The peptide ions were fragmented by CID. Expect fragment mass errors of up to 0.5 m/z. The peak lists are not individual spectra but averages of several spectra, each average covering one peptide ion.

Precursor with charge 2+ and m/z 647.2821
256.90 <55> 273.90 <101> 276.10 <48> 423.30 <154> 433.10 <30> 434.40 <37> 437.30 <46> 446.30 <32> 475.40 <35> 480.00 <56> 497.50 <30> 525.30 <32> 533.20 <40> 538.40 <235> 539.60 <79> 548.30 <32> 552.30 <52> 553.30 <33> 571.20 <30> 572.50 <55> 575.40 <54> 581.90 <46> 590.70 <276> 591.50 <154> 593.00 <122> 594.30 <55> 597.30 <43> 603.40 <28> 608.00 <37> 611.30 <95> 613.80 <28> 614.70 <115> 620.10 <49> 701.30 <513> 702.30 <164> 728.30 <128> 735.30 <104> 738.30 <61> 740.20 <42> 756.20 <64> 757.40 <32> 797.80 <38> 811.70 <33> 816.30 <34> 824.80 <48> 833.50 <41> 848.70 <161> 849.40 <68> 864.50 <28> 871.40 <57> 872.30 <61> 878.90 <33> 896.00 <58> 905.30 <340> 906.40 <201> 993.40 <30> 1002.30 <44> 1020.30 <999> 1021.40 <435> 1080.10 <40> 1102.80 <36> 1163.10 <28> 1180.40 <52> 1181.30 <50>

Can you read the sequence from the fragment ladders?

The 2+ precursor ion, m/z 647.2821, has neutral mass 1292.550 Da.

y ladder (C-terminus first), start = water + proton (19.018):
y2 276.10: +257.08 = a gap that may be A + W, or E + K/Q, or R + T (this step gives no order)
y3 423.30: +147.20 = F
y4 538.40: +115.10 = D
y5 701.30: +162.90 = Y
y7 905.30: +204.00 = a gap that may be C + T, or F + G, or G + M(+15.99) (this step gives no order)
y8 1020.30: +115.00 = D
y 1180.40: +160.10 = a gap that may be C + G (this step gives no order)
Between the last y ion and the whole peptide (MH+): 113.16 = L/I

b series (read from the N-terminus; start 1.007, a proton):
b2 273.90: +272.89 = a gap that may be S + W (this step gives no order)
b4 446.30: +172.40 = a gap that may be A + T, or D + G (this step gives no order)
b5 593.00: +146.70 = F
b6 756.20: +163.20 = Y
b7 871.40: +115.20 = D
The gap from the last b ion to the whole peptide (MH+, less water) is 404.15, which corresponds to a gap (residues unknown)

The complement of y 905.30 lies 57.04 from b 446.30: G

So far the sequence reads L{160.10}DGFYDF{257.08}, with masses in place of the unread parts. L is written for L/I.

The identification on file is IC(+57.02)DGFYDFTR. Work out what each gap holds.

C(+57.02) accounts for the 160.10 gap (calc. 160.031).
TR accounts for the 257.08 gap (calc. 257.149).
Its calculated mass is 1292.550 Da, and the precursor gives 1292.550.

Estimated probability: 0.99
Annotated peaks:
y2: 276.10
y3: 423.30
y4: 538.40
y5: 701.30
y7: 905.30
y8: 1020.30
y9: 1180.40
y9^2+: 590.70
b2: 273.90
b4: 446.30
b5: 593.00
b6: 756.20
b7: 871.40
y8-H2O: 1002.30
b6-H2O: 738.30
a6: 728.30
y4 isotope: 539.60
y5 isotope: 702.30
y7 isotope: 906.40
y8 isotope: 1021.40